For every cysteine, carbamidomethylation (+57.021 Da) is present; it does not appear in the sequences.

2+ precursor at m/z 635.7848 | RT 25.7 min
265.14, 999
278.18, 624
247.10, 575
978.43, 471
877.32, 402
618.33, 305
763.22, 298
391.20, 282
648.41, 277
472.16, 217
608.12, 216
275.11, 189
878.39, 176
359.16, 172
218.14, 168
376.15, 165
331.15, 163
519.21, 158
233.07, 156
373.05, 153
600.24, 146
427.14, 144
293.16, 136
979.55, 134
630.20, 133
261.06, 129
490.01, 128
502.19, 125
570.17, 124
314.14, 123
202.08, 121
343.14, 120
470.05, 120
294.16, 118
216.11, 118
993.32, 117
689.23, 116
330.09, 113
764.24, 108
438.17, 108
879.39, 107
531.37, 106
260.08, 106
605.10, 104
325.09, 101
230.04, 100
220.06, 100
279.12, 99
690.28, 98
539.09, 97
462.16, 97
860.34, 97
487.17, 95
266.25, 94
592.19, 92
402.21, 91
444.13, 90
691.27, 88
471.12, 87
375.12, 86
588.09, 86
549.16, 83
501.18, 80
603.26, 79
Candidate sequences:
  EYTNDEQLMK (confident, 99%)
Theoretical neutral mass: 1269.5547 Da; Precursor error: +0.3 ppm; Intensity explained: 45%; Backbone bonds with an ion: 7 of 9; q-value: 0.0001; Protein match: General stress protein 17M (yflT, P80241); Organism: Bacillus subtilis; Precursor neutral mass: 1269.555 Da
Peak annotations:
265.14 a2
278.18 y2
978.43 y8
877.32 y7
763.22 y6
391.20 y3
648.41 y5
275.11 b2-18
878.39 y7 isotope
376.15 b3-18
519.21 y4
293.16 b2
979.55 y8 isotope
261.06 y2-17
993.32 b8
764.24 y6 isotope
260.08 y2-18
605.10 b5-18
501.18 y4-18

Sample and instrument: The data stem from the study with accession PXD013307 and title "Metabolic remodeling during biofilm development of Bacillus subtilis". This sample is of Bacillus subtilis subsp. subtilis NCIB 3610 = ATCC 6051 = DSM 10 origin. Sample details: strain: NCIB 3610; material: pellicle biofilm cells; time: 28 h. Enzyme: trypsin. MS/MS fragmentation: HCD. Fragment tolerance: 0.5 m/z.